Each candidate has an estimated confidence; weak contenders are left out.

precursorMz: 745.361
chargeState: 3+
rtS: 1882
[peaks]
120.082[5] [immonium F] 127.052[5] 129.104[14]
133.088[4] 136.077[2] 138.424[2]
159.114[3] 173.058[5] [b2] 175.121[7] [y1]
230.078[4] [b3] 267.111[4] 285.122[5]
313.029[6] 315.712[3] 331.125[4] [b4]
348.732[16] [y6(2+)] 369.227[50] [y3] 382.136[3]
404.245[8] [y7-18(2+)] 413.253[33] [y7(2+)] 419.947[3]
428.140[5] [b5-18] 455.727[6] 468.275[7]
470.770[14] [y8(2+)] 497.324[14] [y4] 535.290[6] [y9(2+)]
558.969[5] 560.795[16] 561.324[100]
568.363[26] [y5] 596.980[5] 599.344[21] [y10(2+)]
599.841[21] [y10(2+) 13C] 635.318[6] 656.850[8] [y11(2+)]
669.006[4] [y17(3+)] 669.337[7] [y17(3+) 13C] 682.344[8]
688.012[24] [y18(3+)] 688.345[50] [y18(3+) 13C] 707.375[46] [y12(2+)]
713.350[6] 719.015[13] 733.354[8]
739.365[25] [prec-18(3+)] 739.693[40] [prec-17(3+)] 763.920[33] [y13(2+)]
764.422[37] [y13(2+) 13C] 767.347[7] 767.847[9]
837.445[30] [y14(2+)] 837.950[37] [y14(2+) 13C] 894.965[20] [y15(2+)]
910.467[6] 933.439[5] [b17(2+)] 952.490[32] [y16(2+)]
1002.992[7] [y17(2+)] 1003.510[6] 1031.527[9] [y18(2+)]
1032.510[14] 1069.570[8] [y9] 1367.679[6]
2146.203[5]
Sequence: GDGTDDFLTDKEDEKAKPPR
Assignment confidence: 0.99
Alternative assignments: none
Formula: C94H148N26O37 | Calculated mass: 2233.0499 Da | Backbone bonds with an ion: 17 of 19 | Source protein: Surfeit locus protein 2 (SURF2, Q15527) | Protein's organism: Homo sapiens | Observed mass: 2233.061 Da | Order not shown by the fragments: G1-D2

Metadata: Sample origin: Homo sapiens. Peptides were fragmented with HCD.